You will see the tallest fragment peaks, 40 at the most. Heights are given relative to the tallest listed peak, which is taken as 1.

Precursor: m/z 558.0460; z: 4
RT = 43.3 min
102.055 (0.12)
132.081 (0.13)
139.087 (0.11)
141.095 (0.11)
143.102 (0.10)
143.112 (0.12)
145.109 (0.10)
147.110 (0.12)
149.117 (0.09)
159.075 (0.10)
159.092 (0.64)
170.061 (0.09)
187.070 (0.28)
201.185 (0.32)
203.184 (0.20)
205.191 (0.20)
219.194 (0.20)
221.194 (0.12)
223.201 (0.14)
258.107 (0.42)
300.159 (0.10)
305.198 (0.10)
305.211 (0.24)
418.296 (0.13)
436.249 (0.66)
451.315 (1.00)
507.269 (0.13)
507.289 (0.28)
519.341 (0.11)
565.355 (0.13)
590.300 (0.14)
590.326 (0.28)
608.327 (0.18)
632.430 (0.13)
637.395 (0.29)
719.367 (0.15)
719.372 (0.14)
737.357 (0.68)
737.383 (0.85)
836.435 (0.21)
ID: (itraq8)-MATEVAADALGEEWK(itraq8) (confidence 0.99)
Formula: C84[13C]14H157N23[15N]2O31S; Theoretical neutral mass: 2228.1608 Da; Mass error: -2.7 ppm; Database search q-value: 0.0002; Precursor neutral mass: 2228.155 Da; Stretches of unproven order: A6-E13
Identified fragments: Imm-E = 102.055 | internal AD-CO = 159.075 | Imm-W = 159.092 | internal AD = 187.070 | internal AAD = 258.107 | whole tag = 305.211 | b1 = 436.249 | y1 = 451.315 | b2 = 507.289 | b3-H2O = 590.326 | b3 = 608.327 | y2 = 637.395 | b4-H2O = 719.372 | b4 = 737.383 | b5 = 836.435

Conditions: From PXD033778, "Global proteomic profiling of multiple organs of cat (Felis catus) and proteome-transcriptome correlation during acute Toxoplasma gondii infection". Sample origin: Felis catus. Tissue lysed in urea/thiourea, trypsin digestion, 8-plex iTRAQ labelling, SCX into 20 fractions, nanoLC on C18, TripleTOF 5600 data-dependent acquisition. Sample conditions: time: 7 days post-infection. Cleavage enzyme: trypsin. Mass spectrometer: TripleTOF 5600.